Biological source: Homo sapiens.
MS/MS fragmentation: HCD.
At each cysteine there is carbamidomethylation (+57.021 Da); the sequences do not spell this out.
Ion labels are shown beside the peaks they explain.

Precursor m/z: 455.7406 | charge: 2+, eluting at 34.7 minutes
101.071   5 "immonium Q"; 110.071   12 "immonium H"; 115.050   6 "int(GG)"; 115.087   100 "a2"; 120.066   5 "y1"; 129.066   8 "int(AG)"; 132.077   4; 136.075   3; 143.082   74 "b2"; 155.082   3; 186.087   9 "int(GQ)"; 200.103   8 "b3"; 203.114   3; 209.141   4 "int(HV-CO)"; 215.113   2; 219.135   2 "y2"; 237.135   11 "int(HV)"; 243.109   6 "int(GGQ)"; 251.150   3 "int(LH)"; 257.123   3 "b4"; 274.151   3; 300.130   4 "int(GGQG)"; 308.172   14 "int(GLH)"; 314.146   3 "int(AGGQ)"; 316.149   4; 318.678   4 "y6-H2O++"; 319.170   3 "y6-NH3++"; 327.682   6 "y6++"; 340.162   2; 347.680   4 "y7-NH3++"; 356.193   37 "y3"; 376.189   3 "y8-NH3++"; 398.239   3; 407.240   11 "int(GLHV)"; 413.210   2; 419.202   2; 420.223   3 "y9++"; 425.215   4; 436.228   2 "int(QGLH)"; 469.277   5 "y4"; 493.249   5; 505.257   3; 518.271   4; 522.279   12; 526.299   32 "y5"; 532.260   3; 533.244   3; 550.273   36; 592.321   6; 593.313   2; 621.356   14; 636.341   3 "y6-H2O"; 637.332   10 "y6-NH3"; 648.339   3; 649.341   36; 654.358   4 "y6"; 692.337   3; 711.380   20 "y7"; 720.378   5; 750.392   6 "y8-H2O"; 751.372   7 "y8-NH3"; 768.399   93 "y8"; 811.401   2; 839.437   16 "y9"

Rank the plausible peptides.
{"AAGGQGLHVT": "99%"}

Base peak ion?
The peak at m/z 115.087 is the ion a2, which here means the first 2 residues (AA), charge 1+, minus CO.

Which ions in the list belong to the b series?
b2, b3 and b4.

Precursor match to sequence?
-0.2 ppm, based on a calculated m/z of 455.7407.

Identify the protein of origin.
Protein tyrosine phosphatase receptor type C-associated protein (PTPRCAP, Q14761), residues 195 to 204.